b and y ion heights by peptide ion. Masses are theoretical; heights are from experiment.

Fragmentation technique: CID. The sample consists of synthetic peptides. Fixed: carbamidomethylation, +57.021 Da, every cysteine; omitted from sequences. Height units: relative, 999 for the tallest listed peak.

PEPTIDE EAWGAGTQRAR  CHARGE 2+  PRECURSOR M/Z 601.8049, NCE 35
175.119/50 "y(1)"
201.087/10 "b(2)"
246.156/50 "y(2)"
344.696/30 "y(6)++"
380.215/40 "y(7)++"
387.166/40 "b(3)"
402.257/20 "y(3)"
408.725/80 "y(8)++"
444.188/60 "b(4)"
479.230/10 "b(9)++"
501.765/220 "y(9)++"
514.749/40 "b(10)++"
515.225/50 "b(5)"
530.316/30 "y(4)"
537.284/999 "y(10)++"
572.246/70 "b(6)"
631.363/20 "y(5)"
673.294/20 "b(7)"
688.385/60 "y(6)"
759.422/40 "y(7)"
816.443/60 "y(8)"
957.454/70 "b(9)"
1002.523/20 "y(9)"
1028.491/160 "b(10)"
1073.560/20 "y(10)"

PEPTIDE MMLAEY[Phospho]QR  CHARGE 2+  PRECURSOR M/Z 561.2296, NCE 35
263.088/440 "b(2)"
303.178/50 "y(2)"
373.647/40 "y(5)++"
376.172/360 "b(3)"
430.189/380 "y(6)++"
447.209/150 "b(4)"
495.709/120 "y(7)++"
546.207/280 "y(3)"
576.252/50 "b(5)"
675.250/470 "y(4)"
746.287/999 "y(5)"
819.282/30 "b(6)"
859.371/939 "y(6)"
947.340/30 "b(7)"
990.411/80 "y(7)"

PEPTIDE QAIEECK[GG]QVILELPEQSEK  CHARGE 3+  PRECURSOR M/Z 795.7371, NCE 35
313.187/40 "b(3)"
359.174/20 "y(6)++"
363.187/20 "y(3)"
415.716/10 "y(7)++"
442.230/30 "b(4)"
491.246/10 "y(4)"
536.780/40 "y(9)++"
551.253/20 "b(8)++"
571.272/50 "b(5)"
593.322/30 "y(10)++"
600.788/70 "b(9)++"
620.289/20 "y(5)"
657.330/130 "b(10)++"
706.885/30 "y(12)++"
713.872/160 "b(11)++"
717.341/999 "y(6)"
731.303/50 "b(6)"
778.393/360 "b(12)++"
827.954/20 "y(13)++"
830.425/250 "y(7)"
834.935/280 "b(13)++"
907.969/20 "y(14)++"
959.468/310 "y(8)"
972.491/30 "y(15)++"
973.441/40 "b(7)"
1012.012/20 "b(16)++"
1037.012/80 "y(16)++"
1055.528/30 "b(17)++"
1072.552/270 "y(9)"
1093.554/80 "y(17)++"
1101.499/20 "b(8)"
1120.049/10 "b(18)++"
1129.073/30 "y(18)++"
1185.636/110 "y(10)"
1200.568/20 "b(9)"
1284.705/20 "y(11)"
1313.652/20 "b(10)"

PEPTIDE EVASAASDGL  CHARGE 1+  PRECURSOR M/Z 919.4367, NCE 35
300.155/20 "b(3)"
304.150/20 "y(3)"
387.187/30 "b(4)"
391.182/80 "y(4)"
458.225/120 "b(5)"
462.219/280 "y(5)"
529.262/559 "b(6)"
533.257/220 "y(6)"
616.294/220 "b(7)"
620.289/490 "y(7)"
691.326/470 "y(8)"
731.321/999 "b(8)"
788.342/470 "b(9)"
790.394/20 "y(9)"

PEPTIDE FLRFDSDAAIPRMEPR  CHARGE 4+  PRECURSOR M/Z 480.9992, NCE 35
175.119/30 "y(1)"
261.160/60 "b(2)"
262.474/10 "y(6)+++"
272.172/360 "y(2)"
300.169/30 "y(7)+++"
340.182/90 "b(5)++"
347.527/80 "y(9)+++"
383.698/90 "b(6)++"
385.869/50 "y(10)+++"
393.208/759 "y(6)++"
401.214/10 "y(3)"
414.880/60 "y(11)+++"
417.261/40 "b(3)"
441.211/280 "b(7)++"
449.750/490 "y(7)++"
453.222/20 "y(12)+++"
463.914/20 "b(12)+++"
485.269/330 "y(8)++"
502.245/10 "y(13)+++"
507.594/10 "b(13)+++"
512.248/70 "b(9)++"
520.787/959 "y(9)++"
532.255/60 "y(4)"
550.608/20 "b(14)+++"
554.279/999 "y(14)+++"
564.329/30 "b(4)"
568.790/40 "b(10)++"
578.301/290 "y(10)++"
582.959/20 "b(15)+++"
591.974/410 "y(15)+++"
621.817/160 "y(11)++"
679.356/120 "b(5)"
695.367/50 "b(12)++"
752.864/20 "y(13)++"
766.388/70 "b(6)"
881.415/90 "b(7)"
952.452/20 "b(8)"
1023.489/70 "b(9)"

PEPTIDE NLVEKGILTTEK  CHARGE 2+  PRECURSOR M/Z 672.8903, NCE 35
276.155/40 "y(2)"
377.203/190 "y(3)"
377.727/20 "b(7)++"
445.271/10 "y(8)++"
478.251/480 "y(4)"
509.793/20 "y(9)++"
535.316/10 "b(10)++"
559.327/30 "y(10)++"
584.340/340 "b(5)"
591.335/509 "y(5)"
599.838/20 "b(11)++"
615.869/929 "y(11)++"
641.362/90 "b(6)"
704.419/110 "y(6)"
754.446/220 "b(7)"
761.440/999 "y(7)"
867.530/310 "b(8)"
968.578/140 "b(9)"
1018.578/10 "y(9)"
1069.625/50 "b(10)"
1198.668/80 "b(11)"

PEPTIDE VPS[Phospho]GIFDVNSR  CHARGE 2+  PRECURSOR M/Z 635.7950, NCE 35
197.128/20 "b(2)"
262.151/20 "y(2)"
364.127/30 "b(3)"
376.194/160 "y(3)"
421.148/10 "b(4)"
475.262/170 "y(4)"
534.232/70 "b(5)"
537.734/240 "y(9)++"
586.261/999 "y(10)++"
590.289/110 "y(5)"
681.301/10 "b(6)"
737.358/320 "y(6)"
796.328/80 "b(7)"
850.442/20 "y(7)"
895.396/20 "b(8)"
907.463/80 "y(8)"
1009.439/20 "b(9)"
1074.462/30 "y(9)"

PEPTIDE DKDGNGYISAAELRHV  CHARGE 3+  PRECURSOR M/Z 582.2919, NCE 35
244.129/40 "b(2)"
255.145/40 "y(2)"
262.669/40 "y(4)++"
327.190/20 "y(5)++"
359.156/40 "b(3)"
362.709/70 "y(6)++"
398.227/50 "y(7)++"
411.246/80 "y(3)"
432.198/20 "b(8)++"
441.743/100 "y(8)++"
475.714/30 "b(9)++"
498.285/40 "y(9)++"
511.233/30 "b(10)++"
524.330/190 "y(4)"
530.221/30 "b(5)"
546.751/50 "b(11)++"
608.328/50 "y(11)++"
611.273/10 "b(12)++"
653.373/210 "y(5)"
665.349/40 "y(12)++"
693.860/290 "y(13)++"
724.410/230 "y(6)"
745.865/190 "b(14)++"
750.305/110 "b(7)"
751.373/999 "y(14)++"
795.447/100 "y(7)"
814.395/220 "b(15)++"
815.421/50 "y(15)++"
863.389/60 "b(8)"
882.479/190 "y(8)"
950.421/30 "b(9)"
995.563/30 "y(9)"
1021.458/20 "b(10)"
1221.538/10 "b(12)"